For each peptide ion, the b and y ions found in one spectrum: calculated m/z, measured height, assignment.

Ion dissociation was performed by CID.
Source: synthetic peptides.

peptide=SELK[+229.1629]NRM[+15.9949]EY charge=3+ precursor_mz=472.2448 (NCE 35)
ion 182.081: 26 = y1
ion 217.082: 36 = b2
ion 307.634: 1 = y4++
ion 311.124: 3 = y2
ion 330.166: 15 = b3
ion 344.216: 31 = b4++
ion 364.655: 3 = y5++
ion 401.237: 9 = b5++
ion 458.159: 18 = y3
ion 479.288: 16 = b6++
ion 543.284: 50 = y6++
ion 552.805: 33 = b7++
ion 599.826: 96 = y7++
ion 614.260: 10 = y4
ion 617.327: 100 = b8++
ion 664.348: 5 = y8++
ion 687.424: 2 = b4
ion 728.303: 30 = y5
ion 801.467: 1 = b5
ion 957.568: 2 = b6

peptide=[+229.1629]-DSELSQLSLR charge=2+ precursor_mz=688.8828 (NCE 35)
ion 288.203: 6 = y2
ion 345.197: 53 = b1
ion 375.235: 8 = y3
ion 432.229: 17 = b2
ion 473.272: 3 = y8++
ion 488.319: 12 = y4
ion 516.788: 1 = y9++
ion 561.272: 100 = b3
ion 616.378: 13 = y5
ion 674.356: 95 = b4
ion 703.410: 30 = y6
ion 761.388: 27 = b5
ion 816.494: 82 = y7
ion 889.446: 70 = b6
ion 945.536: 23 = y8
ion 1002.531: 49 = b7
ion 1032.568: 80 = y9
ion 1089.562: 39 = b8
ion 1202.647: 25 = b9

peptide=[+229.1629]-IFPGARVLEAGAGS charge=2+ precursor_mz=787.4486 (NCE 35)
ion 343.254: 40 = b1
ion 362.167: 1 = y5
ion 485.805: 6 = b7++
ion 490.323: 47 = b2
ion 491.210: 6 = y6
ion 542.347: 7 = b8++
ion 587.375: 2 = b3
ion 604.294: 1 = y7
ion 606.869: 61 = b9++
ion 616.325: 2 = y13++
ion 642.387: 18 = b10++
ion 644.397: 3 = b4
ion 670.898: 42 = b11++
ion 706.417: 72 = b12++
ion 715.434: 7 = b5
ion 734.927: 98 = b13++
ion 859.463: 5 = y9
ion 871.535: 4 = b6
ion 930.500: 3 = y10
ion 970.604: 2 = b7
ion 987.522: 9 = y11
ion 1083.688: 7 = b8
ion 1084.575: 100 = y12
ion 1212.730: 8 = b9
ion 1231.643: 72 = y13
ion 1283.767: 4 = b10
ion 1340.789: 3 = b11
ion 1411.826: 1 = b12

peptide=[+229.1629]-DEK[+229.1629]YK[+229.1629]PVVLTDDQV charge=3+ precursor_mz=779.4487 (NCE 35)
ion 345.197: 15 = b1
ion 676.413: 85 = b5++
ion 690.330: 10 = y6
ion 724.939: 15 = b6++
ion 824.008: 90 = b8++
ion 880.550: 65 = b9++
ion 931.074: 25 = b10++
ion 932.053: 10 = y12++
ion 985.520: 10 = y9
ion 988.587: 50 = b11++
ion 996.575: 35 = y13++
ion 1046.101: 100 = b12++
ion 1110.130: 25 = b13++

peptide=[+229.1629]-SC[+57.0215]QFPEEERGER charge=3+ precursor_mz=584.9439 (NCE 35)
ion 175.119: 12 = y1
ion 259.146: 22 = y4++
ion 304.162: 2 = y2
ion 317.202: 5 = b1
ion 323.667: 29 = y5++
ion 361.183: 14 = y3
ion 388.188: 22 = y6++
ion 452.710: 2 = y7++
ion 477.233: 10 = b2
ion 501.236: 11 = y8++
ion 517.284: 4 = y4
ion 574.770: 16 = y9++
ion 605.291: 42 = b3
ion 638.799: 2 = y10++
ion 646.327: 3 = y5
ion 696.824: 10 = b9++
ion 718.815: 7 = y11++
ion 725.335: 6 = b10++
ion 752.360: 34 = b4
ion 775.369: 22 = y6
ion 789.856: 100 = b11++
ion 904.412: 1 = y7
ion 978.455: 16 = b6
ion 1001.465: 5 = y8
ion 1107.498: 15 = b7
ion 1236.540: 8 = b8

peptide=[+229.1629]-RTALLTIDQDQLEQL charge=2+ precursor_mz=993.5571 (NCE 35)
ion 386.271: 3 = b1
ion 487.319: 2 = b2
ion 502.287: 3 = y4
ion 557.345: 18 = b8++
ion 558.356: 4 = b3
ion 621.374: 3 = b9++
ion 630.346: 6 = y5
ion 671.440: 10 = b4
ion 678.888: 42 = b10++
ion 742.917: 19 = b11++
ion 745.373: 3 = y6
ion 784.524: 18 = b5
ion 799.459: 21 = b12++
ion 863.980: 63 = b13++
ion 873.431: 13 = y7
ion 885.572: 9 = b6
ion 928.010: 53 = b14++
ion 998.656: 5 = b7
ion 1101.542: 2 = y9
ion 1113.683: 100 = b8
ion 1202.590: 2 = y10
ion 1241.741: 5 = b9
ion 1315.674: 2 = y11
ion 1356.768: 25 = b10
ion 1484.827: 4 = b11
ion 1597.911: 6 = b12
ion 1726.954: 7 = b13

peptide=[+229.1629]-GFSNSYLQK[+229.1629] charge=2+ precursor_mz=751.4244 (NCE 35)
ion 287.192: 25 = b1
ion 376.276: 100 = y1
ion 434.260: 50 = b2
ion 491.282: 2 = y6++
ion 504.334: 80 = y2
ion 521.292: 28 = b3
ion 608.332: 4 = y8++
ion 617.418: 82 = y3
ion 635.335: 57 = b4
ion 722.367: 54 = b5
ion 780.482: 50 = y4
ion 867.514: 64 = y5
ion 885.430: 87 = b6
ion 981.557: 46 = y6
ion 998.514: 75 = b7
ion 1068.589: 65 = y7
ion 1126.573: 80 = b8
ion 1215.657: 23 = y8

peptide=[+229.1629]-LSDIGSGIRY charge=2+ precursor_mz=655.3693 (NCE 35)
ion 343.254: 7 = b1
ion 430.286: 4 = b2
ion 508.288: 2 = y4
ion 545.313: 100 = b3
ion 564.832: 27 = b9++
ion 595.320: 2 = y5
ion 658.397: 2 = b4
ion 715.419: 4 = b5
ion 765.425: 91 = y7
ion 802.451: 5 = b6
ion 859.472: 12 = b7
ion 880.452: 3 = y8
ion 967.484: 15 = y9
ion 972.556: 9 = b8